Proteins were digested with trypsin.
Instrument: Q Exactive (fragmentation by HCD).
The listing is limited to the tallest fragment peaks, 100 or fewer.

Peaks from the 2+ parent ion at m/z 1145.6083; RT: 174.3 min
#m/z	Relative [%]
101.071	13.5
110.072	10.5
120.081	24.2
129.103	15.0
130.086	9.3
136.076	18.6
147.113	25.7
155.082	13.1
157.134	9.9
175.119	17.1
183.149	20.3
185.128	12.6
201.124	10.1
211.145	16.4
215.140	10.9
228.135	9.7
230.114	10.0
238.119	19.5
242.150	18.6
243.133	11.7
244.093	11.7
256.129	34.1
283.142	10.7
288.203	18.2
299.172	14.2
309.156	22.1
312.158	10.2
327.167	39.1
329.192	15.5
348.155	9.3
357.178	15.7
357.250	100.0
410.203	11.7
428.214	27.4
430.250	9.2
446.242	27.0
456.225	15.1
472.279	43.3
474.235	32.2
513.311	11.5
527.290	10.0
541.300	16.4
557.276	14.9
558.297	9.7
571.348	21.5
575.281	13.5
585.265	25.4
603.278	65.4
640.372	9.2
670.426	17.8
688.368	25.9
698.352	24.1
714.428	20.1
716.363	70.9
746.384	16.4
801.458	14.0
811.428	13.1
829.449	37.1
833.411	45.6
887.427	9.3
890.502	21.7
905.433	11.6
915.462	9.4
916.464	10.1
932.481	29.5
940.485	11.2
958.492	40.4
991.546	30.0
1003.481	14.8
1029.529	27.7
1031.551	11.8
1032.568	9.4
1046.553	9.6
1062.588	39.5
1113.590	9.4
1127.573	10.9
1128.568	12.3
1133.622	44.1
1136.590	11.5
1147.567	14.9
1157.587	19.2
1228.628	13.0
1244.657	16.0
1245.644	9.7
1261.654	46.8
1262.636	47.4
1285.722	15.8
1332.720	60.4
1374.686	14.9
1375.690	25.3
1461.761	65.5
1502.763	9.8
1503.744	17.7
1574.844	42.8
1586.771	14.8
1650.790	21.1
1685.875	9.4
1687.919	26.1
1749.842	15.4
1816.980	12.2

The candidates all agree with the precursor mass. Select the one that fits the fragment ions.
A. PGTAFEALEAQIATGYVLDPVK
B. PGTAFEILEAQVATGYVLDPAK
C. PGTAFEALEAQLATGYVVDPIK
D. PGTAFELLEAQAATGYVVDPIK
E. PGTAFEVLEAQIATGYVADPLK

D - PGTAFELLEAQAATGYVVDPIK.

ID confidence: 90%
Matched peaks: y1 = 147.113; y3 = 357.250; y4 = 472.279; y5 = 571.348; y8 = 890.502; y9 = 991.546; y10 = 1062.588; y11 = 1133.622; y13 = 1332.720; y14 = 1461.761; y15 = 1574.844; y16 = 1687.919; y17 = 1816.980; b2 = 155.082; b3 = 256.129; b4 = 327.167; b5 = 474.235; b6 = 603.278; b7 = 716.363; b8 = 829.449; b9 = 958.492; b10 = 1029.529; b11 = 1157.587; b12 = 1228.628; y1-H2O = 129.103; y1-NH3 = 130.086; y12-NH3 = 1244.657; b3-H2O = 238.119; b4-H2O = 309.156; b5-H2O = 456.225; b6-H2O = 585.265; b7-H2O = 698.352; b8-H2O = 811.428; b9-H2O = 940.485; a3 = 228.135; a4 = 299.172; a5 = 446.242; a6 = 575.281; a7 = 688.368; a8 = 801.458; p-H2O++ = 1136.590; internal-PI-CO = 183.149; internal-PI = 211.145; internal-EL-CO = 215.140; internal-GTA = 230.114; internal-EL = 243.133; internal-VDP = 312.158; internal-AFE = 348.155; imm(Q) = 101.071; imm(F) = 120.081; imm(Y) = 136.076